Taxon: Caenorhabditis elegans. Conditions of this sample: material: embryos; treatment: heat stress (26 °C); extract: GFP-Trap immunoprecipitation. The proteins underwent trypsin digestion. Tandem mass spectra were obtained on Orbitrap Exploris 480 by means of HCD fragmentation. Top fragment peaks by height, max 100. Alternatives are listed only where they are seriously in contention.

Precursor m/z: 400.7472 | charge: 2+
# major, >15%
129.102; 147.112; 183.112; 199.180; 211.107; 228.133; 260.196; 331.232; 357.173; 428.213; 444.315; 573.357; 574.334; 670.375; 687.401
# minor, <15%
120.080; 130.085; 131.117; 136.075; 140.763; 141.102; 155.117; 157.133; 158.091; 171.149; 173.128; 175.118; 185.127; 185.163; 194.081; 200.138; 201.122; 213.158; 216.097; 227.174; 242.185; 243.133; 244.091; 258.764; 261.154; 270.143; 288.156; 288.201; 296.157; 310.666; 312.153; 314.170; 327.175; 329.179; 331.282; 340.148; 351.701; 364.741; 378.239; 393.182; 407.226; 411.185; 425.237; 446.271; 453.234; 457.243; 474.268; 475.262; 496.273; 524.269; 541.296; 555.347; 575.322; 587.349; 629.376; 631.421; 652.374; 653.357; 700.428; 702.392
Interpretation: LNELALK (0.99)
Modifications: none
Monoisotopic mass: 799.4804 Da
Bonds covered: 6 of 6
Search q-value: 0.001
Assigned peaks:
129.10	y1-H2O
130.09	y1-NH3
147.11	y1
157.13	int. LA-CO
185.13	int. LA
200.14	a2
211.11	b2-NH3
216.10	int. NE-CO
228.13	b2
242.19	y2-H2O
243.13	int. EL
244.09	int. NE
260.20	y2
296.16	int. ELA-H2O
314.17	int. ELA
329.18	a3
331.23	y3
340.15	b3-NH3
357.17	b3
428.21	int. NELA
444.32	y4
453.23	b4-NH3
524.27	b5-NH3
541.30	b5
555.35	y5-H2O
573.36	y5
670.38	y6-NH3
687.40	y6